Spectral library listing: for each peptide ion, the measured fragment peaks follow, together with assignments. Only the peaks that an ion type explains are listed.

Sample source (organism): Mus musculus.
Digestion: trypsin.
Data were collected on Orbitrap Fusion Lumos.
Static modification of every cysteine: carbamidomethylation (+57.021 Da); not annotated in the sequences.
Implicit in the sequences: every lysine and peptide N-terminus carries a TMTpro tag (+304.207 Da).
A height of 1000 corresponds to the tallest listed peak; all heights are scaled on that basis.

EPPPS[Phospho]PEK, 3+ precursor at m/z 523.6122
167.12 ... 10 <int PP-CO>
195.11 ... 16 <int PP>
199.11 ... 23 <int PE-CO>
227.10 ... 17 <int PE>
305.21 ... 124 <tag ion>
330.21 ... 10 <y3-H2O(2+)>
406.26 ... 71 <a1>
422.25 ... 13 <y5-H3PO4(2+)>
434.26 ... 1000 <b1>
451.32 ... 235 <y1>
519.76 ... 13 <y6(2+)>
531.31 ... 445 <b2>
562.35 ... 39 <y2-H2O>
580.36 ... 163 <y2>
677.41 ... 181 <y3>
746.43 ... 110 <y4-H3PO4>
794.43 ... 25 <b5-H3PO4>
843.49 ... 119 <y5-H3PO4>
940.54 ... 49 <y6-H3PO4>
1037.59 ... 137 <y7-H3PO4>
Assignment confidence: 99%